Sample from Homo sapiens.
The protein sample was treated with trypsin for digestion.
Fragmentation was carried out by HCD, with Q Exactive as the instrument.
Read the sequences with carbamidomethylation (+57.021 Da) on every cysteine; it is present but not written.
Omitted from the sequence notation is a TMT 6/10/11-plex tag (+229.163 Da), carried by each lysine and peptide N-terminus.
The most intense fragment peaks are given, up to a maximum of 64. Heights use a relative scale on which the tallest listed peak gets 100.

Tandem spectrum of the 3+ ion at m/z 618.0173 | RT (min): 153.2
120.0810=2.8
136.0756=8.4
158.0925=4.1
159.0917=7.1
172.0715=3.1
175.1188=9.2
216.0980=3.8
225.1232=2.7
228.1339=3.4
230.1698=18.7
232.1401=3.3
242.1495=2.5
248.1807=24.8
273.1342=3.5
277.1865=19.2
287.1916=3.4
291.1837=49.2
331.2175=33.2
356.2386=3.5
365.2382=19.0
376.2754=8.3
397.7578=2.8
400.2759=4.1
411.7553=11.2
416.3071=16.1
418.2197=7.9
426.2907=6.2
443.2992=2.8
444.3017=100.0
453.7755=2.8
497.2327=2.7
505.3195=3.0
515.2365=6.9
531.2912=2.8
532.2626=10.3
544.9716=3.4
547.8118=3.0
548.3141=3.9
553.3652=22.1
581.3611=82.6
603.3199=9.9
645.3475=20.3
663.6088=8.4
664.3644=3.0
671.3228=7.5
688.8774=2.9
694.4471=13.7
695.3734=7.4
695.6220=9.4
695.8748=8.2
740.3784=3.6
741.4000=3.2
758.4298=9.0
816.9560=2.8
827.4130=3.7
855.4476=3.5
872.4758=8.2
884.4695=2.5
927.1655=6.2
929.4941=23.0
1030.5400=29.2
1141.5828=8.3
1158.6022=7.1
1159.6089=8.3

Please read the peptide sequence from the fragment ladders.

Precursor m/z 618.0173, charge 3+, neutral mass 1851.030 Da.

y ladder, starting at 19.018 for water plus a proton, read from the C-terminus:
y1 175.1188: +156.1010 = R
y2 232.1401: +57.0213 = G
y3 418.2197: +186.0796 = W
y4 532.2626: +114.0429 = N
y5 645.3475: +113.0849 = L/I
y6 758.4298: +113.0823 = L/I
y7 872.4758: +114.0460 = N
y8 929.4941: +57.0183 = G
y9 1030.5400: +101.0459 = T
y10 1158.6022: +128.0622 = Q
Going from the last y ion to the whole peptide (MH+): 693.44 = a gap, not read here

Stepping through the b ions from the N-terminus, beginning from a proton (1.007):
b1 331.2175: +330.2102 = T with the terminal +229.16
b2 444.3017: +113.0842 = L/I
b3 581.3611: +137.0594 = H
b4 694.4471: +113.0860 = L/I

Calculated mass 1851.032 Da; matched peptide TLHLQTGNLLNWGR. The mass differences alone cannot distinguish L from I.

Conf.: confident
Fragment ions:
| m/z | ion |
|---|---|
| 444.3017 | b2 |
| 581.3611 | b3 |
| 291.1837 | b3(2+) |
| 331.2175 | b1 |
| 1030.5400 | y9 |
| 929.4941 | y8 |
| 553.3652 | a3 |
| 645.3475 | y5 |
| 230.1698 | tag ion |
| 416.3071 | a2 |
| 694.4471 | b4 |
| 411.7553 | b5(2+) |
| 532.2626 | y4 |
| 175.1188 | y1 |
| 758.4298 | y6 |
| 1159.6089 | y10 iso1 |
| 1141.5828 | y10-NH3 |
| 695.8748 | y12-H2O(2+) |
| 872.4758 | y7 |
| 418.2197 | y3 |
| 1158.6022 | y10 |
| 159.0917 | imm(W) |
| 515.2365 | y4-NH3 |
| 426.2907 | b2-H2O |
| 158.0925 | y1-NH3 |
| 548.3141 | b8(2+) iso1 |
| 855.4476 | y7-NH3 |
| 228.1339 | int. NL |
| 232.1401 | y2 |
| 741.4000 | y6-NH3 |
| 172.0715 | int. GN |
| 547.8118 | b8(2+) |
| 242.1495 | int. LQ |